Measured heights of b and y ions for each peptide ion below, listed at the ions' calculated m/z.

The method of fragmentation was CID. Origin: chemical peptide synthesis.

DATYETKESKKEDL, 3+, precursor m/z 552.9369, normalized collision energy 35
{360.200, 50} = y6 2+
{504.266, 17} = y4
{539.293, 33} = y9 2+
{603.814, 33} = y10 2+
{681.273, 100} = b6
{719.393, 8} = y6
{763.354, 50} = b13 2+
{848.436, 8} = y7
{938.410, 17} = b8

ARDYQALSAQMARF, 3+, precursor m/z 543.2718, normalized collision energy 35
{166.086, 4} = y1
{317.651, 3} = b5 2+
{322.187, 10} = y2
{326.665, 4} = y5 2+
{353.169, 3} = b6 2+
{362.184, 3} = y6 2+
{393.224, 20} = y3
{405.700, 4} = y7 2+
{409.711, 14} = b7 2+
{453.227, 9} = b8 2+
{462.242, 4} = y8 2+
{488.746, 63} = b9 2+
{497.761, 5} = y9 2+
{506.236, 3} = b4
{524.265, 26} = y4
{552.775, 4} = b10 2+
{561.790, 6} = y10 2+
{618.296, 28} = b11 2+
{634.294, 3} = b5
{643.322, 2} = y11 2+
{652.324, 21} = y5
{653.814, 15} = b12 2+
{705.331, 8} = b6
{723.361, 8} = y6
{731.865, 100} = b13 2+
{810.393, 11} = y7
{818.416, 6} = b7
{905.448, 3} = b8
{923.477, 1} = y8
{976.485, 1} = b9

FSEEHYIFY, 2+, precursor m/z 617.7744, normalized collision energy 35
{182.081, 10} = y1
{235.108, 1} = b2
{329.150, 63} = y2
{453.703, 3} = b7 2+
{527.237, 26} = b8 2+
{605.297, 2} = y4
{630.252, 3} = b5
{742.356, 2} = y5
{793.315, 6} = b6
{871.398, 2} = y6
{906.399, 100} = b7
{1000.441, 4} = y7
{1053.468, 66} = b8
{1087.473, 1} = y8

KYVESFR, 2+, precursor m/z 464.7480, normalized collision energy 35
{175.119, 2} = y1
{292.166, 8} = b2
{322.187, 1} = y2
{391.234, 6} = b3
{400.701, 2} = y6 2+
{409.219, 13} = y3
{520.277, 3} = b4
{538.262, 24} = y4
{637.330, 67} = y5
{754.377, 2} = b6
{800.394, 100} = y6

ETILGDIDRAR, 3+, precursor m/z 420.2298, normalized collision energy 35
{315.688, 2} = y5 2+
{344.182, 6} = b3
{373.201, 5} = y6 2+
{402.257, 100} = y3
{458.254, 26} = y8 2+
{514.796, 5} = y9 2+

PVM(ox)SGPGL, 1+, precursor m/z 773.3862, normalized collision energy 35
{286.176, 18} = y3
{343.198, 14} = y4
{344.164, 81} = b3
{430.230, 17} = y5
{431.196, 33} = b4
{488.217, 100} = b5
{577.265, 85} = y6
{585.270, 9} = b6
{642.292, 30} = b7
{676.333, 6} = y7

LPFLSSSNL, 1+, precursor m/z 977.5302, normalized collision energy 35
{358.213, 47} = b3
{420.209, 2} = y4
{471.297, 38} = b4
{507.241, 5} = y5
{558.329, 37} = b5
{620.325, 30} = y6
{645.361, 12} = b6
{732.393, 17} = b7
{767.393, 14} = y7
{846.436, 100} = b8
{864.446, 44} = y8

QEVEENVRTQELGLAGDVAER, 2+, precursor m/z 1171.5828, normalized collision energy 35
{375.199, 5} = y3
{474.267, 100} = y4
{589.294, 5} = y5
{646.315, 2} = y6
{671.815, 3} = b11 2+
{717.353, 5} = y7
{729.305, 3} = b6
{757.900, 2} = y14 2+
{807.434, 5} = y15 2+
{813.410, 8} = b14 2+
{828.373, 3} = b7
{830.437, 8} = y8
{864.455, 41} = y16 2+
{877.439, 3} = b16 2+
{887.458, 14} = y9
{928.977, 68} = y17 2+
{934.953, 5} = b17 2+
{984.474, 7} = b8
{993.498, 10} = y18 2+
{1000.542, 39} = y10
{1043.032, 73} = y19 2+
{1085.522, 5} = b9
{1107.553, 75} = y20 2+
{1129.585, 10} = y11
{1213.581, 3} = b10
{1257.643, 7} = y12
{1342.623, 12} = b11
{1358.691, 15} = y13
{1455.707, 7} = b12
{1613.861, 2} = y15
{1868.898, 27} = b17

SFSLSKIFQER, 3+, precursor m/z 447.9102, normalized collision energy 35
{235.108, 14} = b2
{322.140, 1} = b3
{432.220, 2} = y3
{454.253, 2} = y7 2+
{510.795, 7} = y8 2+
{554.311, 100} = y9 2+
{579.289, 2} = y4

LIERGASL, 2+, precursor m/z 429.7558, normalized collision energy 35
{132.102, 5} = y1
{219.134, 17} = y2
{227.175, 26} = b2
{316.672, 1} = y6 2+
{347.193, 2} = y4
{356.218, 3} = b3
{364.208, 9} = b7 2+
{373.214, 6} = y7 2+
{503.294, 6} = y5
{512.319, 4} = b4
{569.341, 1} = b5
{632.336, 100} = y6
{640.378, 26} = b6
{727.410, 20} = b7
{745.420, 7} = y7

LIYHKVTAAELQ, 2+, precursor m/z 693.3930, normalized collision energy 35
{227.175, 5} = b2
{260.160, 16} = y2
{389.203, 5} = y3
{390.239, 2} = b3
{460.240, 9} = y4
{498.777, 6} = y9 2+
{499.295, 5} = b9 2+
{527.298, 9} = b4
{531.277, 10} = y5
{563.816, 20} = b10 2+
{580.309, 46} = y10 2+
{620.358, 100} = b11 2+
{632.325, 9} = y6
{636.851, 3} = y11 2+
{655.393, 8} = b5
{731.393, 3} = y7
{754.461, 17} = b6
{855.509, 15} = b7
{859.488, 14} = y8
{926.546, 15} = b8
{996.547, 12} = y9
{997.583, 27} = b9
{1126.625, 32} = b10
{1159.611, 7} = y10
{1239.710, 24} = b11